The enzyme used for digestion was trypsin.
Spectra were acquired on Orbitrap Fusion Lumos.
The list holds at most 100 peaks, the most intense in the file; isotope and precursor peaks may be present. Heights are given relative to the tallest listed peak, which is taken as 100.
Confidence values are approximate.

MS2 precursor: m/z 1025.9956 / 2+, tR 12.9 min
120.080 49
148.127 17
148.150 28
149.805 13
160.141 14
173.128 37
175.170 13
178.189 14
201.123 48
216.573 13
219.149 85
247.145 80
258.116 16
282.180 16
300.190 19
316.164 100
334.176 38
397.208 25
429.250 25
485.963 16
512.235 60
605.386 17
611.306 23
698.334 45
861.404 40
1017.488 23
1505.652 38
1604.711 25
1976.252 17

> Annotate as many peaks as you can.
397.21 → y3 +YSK
512.24 → y4 +D
611.31 → y5 +V
698.33 → y6 +S
861.40 → y7 +Y
1017.49 → y9 +GV
1505.65 → y13
1604.71 → y14 +V
247.15 → b2 +FV
334.18 → b3 +S
316.16 → b3-H2O
429.25 → b4-H2O
219.15 → a2
173.13 → int SI-CO
201.12 → int SI
282.18 → int VSI-H2O
300.19 → int VSI
120.08 → Imm-F

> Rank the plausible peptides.
FVSIVTEEEGVYSVDYSK (99%)

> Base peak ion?
Peak m/z 316.164 -> b3-H2O: the first 3 residues (FVS), charge 1+ after loss of water.